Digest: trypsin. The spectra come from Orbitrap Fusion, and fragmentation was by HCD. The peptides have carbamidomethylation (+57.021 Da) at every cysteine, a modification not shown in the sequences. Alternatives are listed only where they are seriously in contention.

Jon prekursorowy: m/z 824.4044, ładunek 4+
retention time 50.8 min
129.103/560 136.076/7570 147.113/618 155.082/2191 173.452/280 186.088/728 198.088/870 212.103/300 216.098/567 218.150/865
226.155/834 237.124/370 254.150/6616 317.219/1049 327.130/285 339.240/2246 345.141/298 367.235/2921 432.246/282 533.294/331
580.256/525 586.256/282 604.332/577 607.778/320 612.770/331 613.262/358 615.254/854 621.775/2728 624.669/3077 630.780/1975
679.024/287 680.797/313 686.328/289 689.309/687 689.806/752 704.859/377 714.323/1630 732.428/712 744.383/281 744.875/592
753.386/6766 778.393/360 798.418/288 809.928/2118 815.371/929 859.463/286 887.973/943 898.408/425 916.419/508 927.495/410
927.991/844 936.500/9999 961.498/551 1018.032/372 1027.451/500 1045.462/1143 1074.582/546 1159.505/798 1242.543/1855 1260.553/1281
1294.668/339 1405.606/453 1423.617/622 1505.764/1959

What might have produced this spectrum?
ANYEHVTTENTYPGVLPNGYLNDKATDVAK
Probability: 99%

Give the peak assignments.
y18++	936.500
immonium Y	136.076
y14++	753.386
internal-PGV	254.150
y18+++	624.669
internal-PGVL	367.235
b11-H2O++	621.775
internal-PG	155.082
y15++	809.928
b11++	630.780
y14	1505.764
b11-H2O	1242.543
b6	714.323
b11	1260.553
b9	1045.462
y3	317.219
y17++	887.973
b7	815.371
internal-NT-H2O	198.088
y2	218.150
b5	615.254
y18-NH3++	927.991
b10	1159.505
b2	186.088
y7	732.428
b12	1423.617
y1	147.113
y14-NH3++	744.875
y6	604.332
internal-NT	216.098
y1-H2O	129.103
y9	961.498
y10	1074.582
b10++	580.256
b8	916.419
b9-H2O	1027.451
b12-H2O	1405.606
b8-H2O	898.408
y18-H2O++	927.495
y13++	704.859
y19++	1018.032
y12	1294.668
y5	533.294
internal-PN	212.103
internal-TEN	345.141
a6	686.328
y19+++	679.024
y16++	859.463
internal-TEN-H2O	327.130
y4	432.246
y14-H2O++	744.383

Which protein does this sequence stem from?
Porin (SMUL_3013, A0AA86DZD5, Sulfurospirillum multivorans), residues 380 to 409.

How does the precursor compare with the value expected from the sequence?
The m/z should be 824.4033 in theory, so the error is +1.3 ppm.